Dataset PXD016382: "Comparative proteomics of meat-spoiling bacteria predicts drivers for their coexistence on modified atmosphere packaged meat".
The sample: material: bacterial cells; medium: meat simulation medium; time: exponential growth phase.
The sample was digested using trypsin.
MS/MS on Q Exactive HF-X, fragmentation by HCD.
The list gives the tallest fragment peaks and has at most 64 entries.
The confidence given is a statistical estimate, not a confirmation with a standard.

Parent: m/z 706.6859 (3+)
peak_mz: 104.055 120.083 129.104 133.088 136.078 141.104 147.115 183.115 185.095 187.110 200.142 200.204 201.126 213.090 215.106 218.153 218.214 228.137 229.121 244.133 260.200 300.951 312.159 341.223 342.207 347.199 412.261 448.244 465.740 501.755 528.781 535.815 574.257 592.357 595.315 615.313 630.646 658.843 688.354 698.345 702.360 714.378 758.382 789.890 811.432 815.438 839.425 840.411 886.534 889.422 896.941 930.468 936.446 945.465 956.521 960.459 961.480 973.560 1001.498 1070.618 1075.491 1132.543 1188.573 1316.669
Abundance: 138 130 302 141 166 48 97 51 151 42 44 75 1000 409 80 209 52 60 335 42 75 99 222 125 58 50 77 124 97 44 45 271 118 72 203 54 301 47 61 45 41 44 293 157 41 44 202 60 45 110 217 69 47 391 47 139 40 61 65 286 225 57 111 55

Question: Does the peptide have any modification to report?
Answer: No modification to report.

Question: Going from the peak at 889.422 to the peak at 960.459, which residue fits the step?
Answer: The gap amounts to 71.037; the matching residue is alanine (A) at residue mass 71.037.

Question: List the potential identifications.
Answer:
- DLPDVFDKLDAMYFTEAK: 0.99

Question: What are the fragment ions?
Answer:
201.126,a(2)
213.090,int(PD)
945.465,y(16)++
229.121,b(2)
129.104,y(1)-H2O
630.646,y(16)+++
758.382,y(6)
1075.491,y(9)
312.159,int(PDV)
896.941,y(15)++
218.153,y(2)
595.315,y(5)
839.425,y(14)++
136.078,imm. Y
789.890,y(13)++
185.095,int(PD-CO)
960.459,y(8)
104.055,imm. M
120.083,imm. F
448.244,y(4)
574.257,int(PDVFD)
1188.573,y(10)
889.422,y(7)
147.115,y(1)
465.740,b(8)++
215.106,int(DV)
930.468,b(8)
1316.669,y(11)
615.313,b(11)++
347.199,y(3)
658.843,y(11)++
200.142,y(2)-H2O
187.110,int(DV-CO)
244.133,int(DK)